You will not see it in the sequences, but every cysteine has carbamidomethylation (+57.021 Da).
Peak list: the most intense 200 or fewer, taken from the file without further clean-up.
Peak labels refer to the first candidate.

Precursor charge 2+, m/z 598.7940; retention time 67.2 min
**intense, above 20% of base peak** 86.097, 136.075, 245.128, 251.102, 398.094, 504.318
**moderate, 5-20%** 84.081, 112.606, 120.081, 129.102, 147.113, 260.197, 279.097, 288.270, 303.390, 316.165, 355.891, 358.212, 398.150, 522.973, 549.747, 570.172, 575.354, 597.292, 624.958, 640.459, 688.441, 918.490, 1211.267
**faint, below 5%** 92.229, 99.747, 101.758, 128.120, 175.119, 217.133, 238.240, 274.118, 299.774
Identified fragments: 147.113 [y1+ +K]; 260.197 [y2+ +I]; 504.318 [y4+ +PF]; 575.354 [y5+ +A]; 688.441 [y6+ +L]; 918.490 [y8+ +DD]; 279.097 [b2+ +DY]; 129.102 [y1-H2O+]; 251.102 [a2+]; 217.133 [int(PF-CO)]; 245.128 [int(PF)]; 316.165 [int(APF)]; 358.212 [int(PFI)]; 84.081 [imm(K-NH3)]; 86.097 [imm(L/I)]; 120.081 [imm(F)]; 136.075 [imm(Y)]
Rank 1: DYDDLAPFIK
ID confidence: firm
Other candidates: none found
PTMs: none
Calculated monoisotopic mass: 1195.5761 Da
Intensity explained: 74%
Backbone bonds with an ion: 6 of 9
Stretches of unproven order: D1-Y2, P7-F8

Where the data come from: Origin (species): Schistosoma mansoni. The protein sample was treated with trypsin for digestion. MS used: Q Exactive HF.